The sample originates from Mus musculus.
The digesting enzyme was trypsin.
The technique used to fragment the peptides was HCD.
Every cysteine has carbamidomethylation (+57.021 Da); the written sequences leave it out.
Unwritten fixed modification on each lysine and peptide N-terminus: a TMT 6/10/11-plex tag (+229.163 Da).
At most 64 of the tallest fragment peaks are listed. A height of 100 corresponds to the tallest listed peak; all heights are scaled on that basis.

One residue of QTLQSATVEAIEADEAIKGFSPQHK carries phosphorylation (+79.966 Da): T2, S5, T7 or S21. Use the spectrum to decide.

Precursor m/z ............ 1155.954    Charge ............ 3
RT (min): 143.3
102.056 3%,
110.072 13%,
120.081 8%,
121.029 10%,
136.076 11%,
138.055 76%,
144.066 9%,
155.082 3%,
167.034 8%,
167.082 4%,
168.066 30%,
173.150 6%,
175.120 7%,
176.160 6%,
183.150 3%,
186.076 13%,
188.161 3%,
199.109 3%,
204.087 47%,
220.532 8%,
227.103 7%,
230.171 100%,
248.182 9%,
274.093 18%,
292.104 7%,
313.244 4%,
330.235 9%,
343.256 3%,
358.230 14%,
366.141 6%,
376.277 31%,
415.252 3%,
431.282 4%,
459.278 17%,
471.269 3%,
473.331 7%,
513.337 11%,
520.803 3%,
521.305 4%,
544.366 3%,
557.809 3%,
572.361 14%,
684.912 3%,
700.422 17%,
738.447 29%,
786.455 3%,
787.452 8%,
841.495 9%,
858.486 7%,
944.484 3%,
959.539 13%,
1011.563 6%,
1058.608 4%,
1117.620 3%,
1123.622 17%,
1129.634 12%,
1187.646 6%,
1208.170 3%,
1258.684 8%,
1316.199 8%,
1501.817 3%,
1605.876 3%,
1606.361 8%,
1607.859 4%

The peptide is QTLQSATVEAIEADEAIKGFS(ph)PQHK, with the modification on S21. The observation of b7 at 959.539, b9 at 1187.646 and b10 at 1258.684 is consistent with S21 and inconsistent with T7. Fits S21, not S5: b5 at 787.452, b7 at 959.539 and b10 at 1258.684. What is seen for b2 at 459.278, b3 at 572.361 and b4 at 700.422 fits S21 and does not fit T2.

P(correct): 99%
Annotation: cleaved tag 230.17; y1 376.28; y4 738.45; b2 459.28; b4 700.42; b3 572.36; b1 358.23; immonium H 110.07; b7 959.54; y2 513.34; y11-H3PO4(2+) 841.50; a1 330.24; b10 1258.68; immonium F 120.08; b5 787.45; b6 858.49; b9 1187.65; y7-H3PO4 1011.56; a2 431.28; b8 1058.61; a3 544.37; y8-H3PO4(2+) 684.91; immonium E 102.06